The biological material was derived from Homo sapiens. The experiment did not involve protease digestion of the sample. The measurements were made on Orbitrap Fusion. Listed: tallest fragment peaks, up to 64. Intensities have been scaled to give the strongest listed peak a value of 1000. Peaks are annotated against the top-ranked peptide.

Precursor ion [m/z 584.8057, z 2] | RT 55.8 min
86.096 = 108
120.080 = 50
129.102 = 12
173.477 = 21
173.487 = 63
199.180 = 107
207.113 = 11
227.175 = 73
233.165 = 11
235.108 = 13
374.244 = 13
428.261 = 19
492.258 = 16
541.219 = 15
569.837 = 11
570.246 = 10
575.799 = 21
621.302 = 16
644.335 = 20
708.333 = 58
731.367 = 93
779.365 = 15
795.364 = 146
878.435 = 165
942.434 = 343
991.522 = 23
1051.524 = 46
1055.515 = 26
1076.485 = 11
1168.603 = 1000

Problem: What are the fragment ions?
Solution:
y4: 492.258
y5: 621.302
y6: 708.333
y7: 795.364
y8: 942.434
y9: 1055.515
b2: 227.175
b3: 374.244
b9: 1051.524
y4-CH4SO: 428.261
y6-CH4SO: 644.335
y7-CH4SO: 731.367
y8-CH4SO: 878.435
y9-CH4SO: 991.522
a2: 199.180
prec-H2O++: 575.799
prec: 1168.603
int. FS-CO: 207.113
int. FS: 235.108
L/I immonium: 86.096
F immonium: 120.080

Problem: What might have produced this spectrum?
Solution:
#1 ILFSSEM[Oxidation]RAV 99%

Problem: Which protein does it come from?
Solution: Protein polybromo-1 (PBRM1, Q86U86), residues 1387 to 1396.

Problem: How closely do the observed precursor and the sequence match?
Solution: Referenced to the computed m/z of 584.8052, the error is +0.9 ppm.